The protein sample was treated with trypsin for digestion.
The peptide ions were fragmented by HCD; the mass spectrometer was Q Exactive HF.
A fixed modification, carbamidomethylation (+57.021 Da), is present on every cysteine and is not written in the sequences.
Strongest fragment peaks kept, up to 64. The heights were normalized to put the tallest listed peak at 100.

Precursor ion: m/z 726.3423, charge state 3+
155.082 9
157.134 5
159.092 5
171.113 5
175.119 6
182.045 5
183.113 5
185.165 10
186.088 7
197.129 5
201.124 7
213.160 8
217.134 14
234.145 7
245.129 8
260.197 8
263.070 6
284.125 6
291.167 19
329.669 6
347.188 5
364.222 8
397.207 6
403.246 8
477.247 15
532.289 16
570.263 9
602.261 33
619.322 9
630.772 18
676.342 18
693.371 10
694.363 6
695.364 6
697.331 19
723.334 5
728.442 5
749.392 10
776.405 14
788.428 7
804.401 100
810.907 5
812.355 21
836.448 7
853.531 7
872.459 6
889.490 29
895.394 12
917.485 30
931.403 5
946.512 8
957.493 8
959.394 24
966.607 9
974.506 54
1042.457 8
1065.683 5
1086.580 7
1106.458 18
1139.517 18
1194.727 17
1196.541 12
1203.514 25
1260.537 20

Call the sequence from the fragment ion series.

The precursor appears at m/z 726.3423 with charge 3+; its neutral mass is 2176.005 Da.

y series (read from the C-terminus; start 19.018, water plus a proton):
y2 234.145: +215.127 = a mass that would fit K + S
y3 291.167: +57.022 = G
y4 477.247: +186.080 = W
y6 697.331: +220.084 = a mass that would fit G + Y
y7 812.355: +115.024 = maybe D
y8 959.394: +147.039 = M(+15.99)
y9 1106.458: +147.064 = F
y10 1203.514: +97.056 = P
y11 1260.537: +57.023 = G
Difference between MH+ and the last y ion: 916.48 = an open gap

The b ladder begins at 1.007 (a proton) and is read from the N-terminus:
b? 403.246: +402.239 = an open gap
b? 532.289: +129.043 = E
b? 619.322: +87.033 = S
b? 676.342: +57.020 = G
b? 804.401: +128.059 = Q
b? 917.485: +113.084 = L/I
b? 974.506: +57.021 = G

From these steps alone: [402.239]ESGQLGPFM(ox)[115.024][220.084]WG[215.127]. Any L could be I.

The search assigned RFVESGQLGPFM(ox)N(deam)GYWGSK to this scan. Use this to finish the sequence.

RFV weighs 402.238, for the gap of 402.239.
N(deam) weighs 115.027, for the gap of 115.024.
GY weighs 220.085, for the gap of 220.084.
SK weighs 215.127, for the gap of 215.127.
Total: 2176.005 Da calculated, 2176.005 Da from the precursor.

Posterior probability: 99%
Peaks accounted for: 155.082 int(GP); 159.092 immonium W; 171.113 int(LG); 186.088 int(GQ); 217.134 int(PF-CO); 234.145 y2; 245.129 int(PF); 263.070 int(M(ox)N(deam)); 291.167 y3; 329.669 b6-H2O(2+); 403.246 b3; 477.247 y4; 532.289 b4; 570.263 y10-CH4SO(2+); 602.261 y10(2+); 619.322 b5; 630.772 y11(2+); 676.342 b6; 697.331 y6; 776.405 a7; 804.401 b7; 812.355 y7; 889.490 a8; 895.394 y8-CH4SO; 917.485 b8; 946.512 a9; 959.394 y8; 974.506 b9; 1042.457 y9-CH4SO; 1106.458 y9; 1139.517 y10-CH4SO; 1196.541 y11-CH4SO; 1203.514 y10; 1260.537 y11